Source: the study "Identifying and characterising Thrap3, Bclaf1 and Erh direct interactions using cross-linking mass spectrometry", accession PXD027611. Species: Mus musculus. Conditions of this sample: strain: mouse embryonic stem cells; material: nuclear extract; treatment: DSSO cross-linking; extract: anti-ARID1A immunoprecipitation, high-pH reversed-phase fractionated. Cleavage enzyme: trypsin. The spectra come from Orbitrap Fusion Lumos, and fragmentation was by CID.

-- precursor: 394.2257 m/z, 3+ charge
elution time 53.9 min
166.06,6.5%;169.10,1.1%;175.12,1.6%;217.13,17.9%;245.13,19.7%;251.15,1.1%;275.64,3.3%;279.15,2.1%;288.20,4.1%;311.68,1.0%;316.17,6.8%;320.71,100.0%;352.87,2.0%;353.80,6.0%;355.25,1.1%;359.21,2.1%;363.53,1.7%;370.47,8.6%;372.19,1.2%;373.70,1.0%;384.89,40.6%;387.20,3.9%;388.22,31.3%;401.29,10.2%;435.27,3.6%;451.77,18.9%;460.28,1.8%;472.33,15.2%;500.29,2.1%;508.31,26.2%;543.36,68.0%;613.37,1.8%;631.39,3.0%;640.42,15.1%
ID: (+27.99)-HLDRPVFLR, probability 80% or anything else, probability 20%
Neutral mass: 1179.655 Da
Explained peaks:
| m/z | ion |
|---|---|
| 175.12 | y1 |
| 288.20 | y2 |
| 435.27 | y3 |
| 631.39 | y5 |
| 451.77 | y7^2 |
| 508.31 | y8^2 |
| 166.06 | b1 |
| 279.15 | b2 |
| 275.64 | b4^2 |
| 373.70 | b6^2 |
| 251.15 | a2 |
| 388.22 | precursor-18^3 |